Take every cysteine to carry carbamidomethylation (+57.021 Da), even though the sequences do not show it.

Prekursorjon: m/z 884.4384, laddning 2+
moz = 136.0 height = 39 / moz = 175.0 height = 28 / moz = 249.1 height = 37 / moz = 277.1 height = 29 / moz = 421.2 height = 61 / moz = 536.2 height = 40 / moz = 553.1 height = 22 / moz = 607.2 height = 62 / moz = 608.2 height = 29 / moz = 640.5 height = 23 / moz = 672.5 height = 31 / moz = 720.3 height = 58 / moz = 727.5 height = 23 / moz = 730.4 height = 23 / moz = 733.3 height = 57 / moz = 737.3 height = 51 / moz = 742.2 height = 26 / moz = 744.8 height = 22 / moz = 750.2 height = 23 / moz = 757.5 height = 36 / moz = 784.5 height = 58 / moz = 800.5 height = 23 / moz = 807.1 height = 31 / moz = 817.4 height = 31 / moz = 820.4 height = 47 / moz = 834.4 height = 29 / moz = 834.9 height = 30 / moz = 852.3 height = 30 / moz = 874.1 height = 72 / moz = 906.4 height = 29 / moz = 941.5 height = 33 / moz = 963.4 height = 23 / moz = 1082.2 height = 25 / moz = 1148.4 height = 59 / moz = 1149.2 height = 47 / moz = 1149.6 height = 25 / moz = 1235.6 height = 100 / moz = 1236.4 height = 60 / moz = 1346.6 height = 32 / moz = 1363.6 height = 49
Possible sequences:
  YLQQSGQENLADFVR | confident
PTMs: none
Chemical formula: C77H118N22O26
Intensity explained: 45%
Bond coverage: 11 of 14
From protein: DUF309 domain-containing protein (Tery_1566, Q115H8)
Residues: 120-134
Species: Trichodesmium erythraeum
Fragment assignments:
- y1 +R, 175.0
- y3 +FV, 421.2
- y4 +D, 536.2
- y5 +A, 607.2
- y6 +L, 720.3
- y7 +N, 834.4
- y8 +E, 963.4
- y10 +GQ, 1148.4
- y11 +S, 1235.6
- y12 +Q, 1363.6
- b2 +YL, 277.1
- a2, 249.1
- a8, 906.4
- y5 iso1, 608.2
- y11 iso1, 1236.4

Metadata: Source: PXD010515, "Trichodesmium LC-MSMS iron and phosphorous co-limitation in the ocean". Taxonomy: Trichodesmium erythraeum IMS101. Sample conditions: strain: IMS101. Cleavage enzyme: trypsin. Instrument used: Orbitrap Fusion. The fragment scans are low resolution (about ±0.5 m/z).